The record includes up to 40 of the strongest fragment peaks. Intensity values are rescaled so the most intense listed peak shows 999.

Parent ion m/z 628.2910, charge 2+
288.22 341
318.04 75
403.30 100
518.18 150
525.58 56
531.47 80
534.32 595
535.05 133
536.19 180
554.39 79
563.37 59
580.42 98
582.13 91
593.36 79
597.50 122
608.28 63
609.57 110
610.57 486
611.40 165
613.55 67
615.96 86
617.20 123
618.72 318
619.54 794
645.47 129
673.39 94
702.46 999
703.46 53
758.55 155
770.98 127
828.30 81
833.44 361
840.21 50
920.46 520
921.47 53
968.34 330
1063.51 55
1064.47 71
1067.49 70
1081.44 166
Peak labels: 288.22 (y2 +IR), 403.30 (y3 +D), 531.47 (y4 +Q), 645.47 (y5 +N), 702.46 (y6 +G), 833.44 (y7 +M), 920.46 (y8 +S), 1067.49 (y9 +F), 534.32 (y9 2+), 554.39 (b5), 968.34 (b9), 1081.44 (b10 +I), 318.04 (b3-H2O), 536.19 (b5-H2O), 593.36 (b6-H2O), 1063.51 (b10-H2O), 1064.47 (b10-NH3), 619.54 (p-H2O 2+), 703.46 (y6 M+1), 921.47 (y8 M+1)
Ranked matches:
- TSFSMGNQDIR - 99%
Molecular formula: C51H82N16O19S; Calculated monoisotopic mass: 1254.5663 Da; Error: +0.9 ppm; Intensity explained: 66%; Bond coverage: 9 of 10; Precursor neutral mass: 1254.567 Da

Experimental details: Organisms in this study: Bathymodiolus thermophilus and Bathymodiolus azoricus. Experimental condition: material: gill tissue. The peptides result from digestion with trypsin. Fragments were measured at unit resolution, so match them within 0.5 m/z.